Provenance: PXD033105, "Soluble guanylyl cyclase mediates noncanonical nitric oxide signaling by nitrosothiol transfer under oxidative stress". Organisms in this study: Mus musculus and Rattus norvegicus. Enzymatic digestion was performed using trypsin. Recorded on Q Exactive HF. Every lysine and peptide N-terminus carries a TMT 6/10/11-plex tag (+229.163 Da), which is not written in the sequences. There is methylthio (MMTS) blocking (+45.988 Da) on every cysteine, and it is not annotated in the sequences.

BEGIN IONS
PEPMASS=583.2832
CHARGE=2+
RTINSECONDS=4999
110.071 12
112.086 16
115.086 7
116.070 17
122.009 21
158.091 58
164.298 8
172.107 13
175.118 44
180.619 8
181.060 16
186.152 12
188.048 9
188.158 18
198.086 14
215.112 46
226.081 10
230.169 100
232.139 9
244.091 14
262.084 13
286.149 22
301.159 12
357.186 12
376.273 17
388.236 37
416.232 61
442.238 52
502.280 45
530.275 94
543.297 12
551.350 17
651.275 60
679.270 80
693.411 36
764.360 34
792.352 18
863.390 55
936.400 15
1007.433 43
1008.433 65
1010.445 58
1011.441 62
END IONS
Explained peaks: y_1 at 175.118, y_2 at 232.139, b_2 at 416.232, b_3 at 530.275, b_4 at 679.270, b_5 at 792.352, b_6 at 863.390, y_1-NH3 at 158.091, y_2-NH3 at 215.112, y_3-NH3 at 286.149, y_4-NH3 at 357.186, a_2 at 388.236, a_3 at 502.280, a_4 at 651.275, a_5 at 764.360, internal-EN-H2O at 226.081, internal-EN at 244.091, imm(R-NH3) at 112.086, cleaved tag at 230.169
Peptide call: GENCIAAGR [near certain]
Monoisotopic mass: 1164.5583 Da
Bond coverage: 7 of 8
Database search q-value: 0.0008
Order taken from the database: G1-E2